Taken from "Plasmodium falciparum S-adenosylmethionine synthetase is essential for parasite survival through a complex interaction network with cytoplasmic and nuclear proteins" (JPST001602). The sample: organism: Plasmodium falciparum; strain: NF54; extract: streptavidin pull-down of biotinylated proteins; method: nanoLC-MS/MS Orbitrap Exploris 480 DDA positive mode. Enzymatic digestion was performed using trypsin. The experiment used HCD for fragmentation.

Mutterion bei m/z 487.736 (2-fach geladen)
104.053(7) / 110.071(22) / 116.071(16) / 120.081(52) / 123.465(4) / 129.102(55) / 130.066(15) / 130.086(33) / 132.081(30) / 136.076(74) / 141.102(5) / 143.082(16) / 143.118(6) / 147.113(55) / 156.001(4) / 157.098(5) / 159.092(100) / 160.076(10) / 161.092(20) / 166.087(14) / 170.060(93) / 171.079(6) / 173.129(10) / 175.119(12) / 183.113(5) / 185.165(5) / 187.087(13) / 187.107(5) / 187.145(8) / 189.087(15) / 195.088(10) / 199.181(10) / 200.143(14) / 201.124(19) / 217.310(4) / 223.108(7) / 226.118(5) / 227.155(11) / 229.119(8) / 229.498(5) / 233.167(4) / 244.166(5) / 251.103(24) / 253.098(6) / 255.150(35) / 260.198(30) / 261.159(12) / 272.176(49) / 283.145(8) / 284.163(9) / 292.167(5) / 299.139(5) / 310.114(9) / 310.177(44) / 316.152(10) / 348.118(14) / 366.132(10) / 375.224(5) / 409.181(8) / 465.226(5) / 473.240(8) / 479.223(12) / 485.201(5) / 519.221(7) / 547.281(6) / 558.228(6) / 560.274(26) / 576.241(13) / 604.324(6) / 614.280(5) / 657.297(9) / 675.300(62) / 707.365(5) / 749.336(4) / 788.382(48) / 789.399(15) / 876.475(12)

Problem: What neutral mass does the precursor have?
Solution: In daltons, 973.457, from (m/z − 1.00728) × 2.

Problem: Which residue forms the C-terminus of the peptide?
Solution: The residue is lysine (K).

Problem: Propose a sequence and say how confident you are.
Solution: WIDSYYK
Confidence: 99%

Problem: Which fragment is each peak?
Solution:
129.102 y1-H2O
130.086 y1-NH3
136.076 Y immonium
147.113 y1
159.092 W immonium
272.176 a2
292.167 y2-H2O
310.177 y2
316.152 int(IDS)
348.118 int(DSY-H2O)
366.132 int(DSY)
473.240 y3
479.223 precursor-NH3^2+
560.274 y4
675.300 y5
788.382 y6

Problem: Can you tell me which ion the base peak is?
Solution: The peak at m/z 159.092 comes from W immonium, that is, the immonium ion of tryptophan.

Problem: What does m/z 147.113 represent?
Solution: What appears at m/z 147.113 is y1, namely the last residue (K), charge 1+.

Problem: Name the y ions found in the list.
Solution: y1, y2, y3, y4, y5 and y6.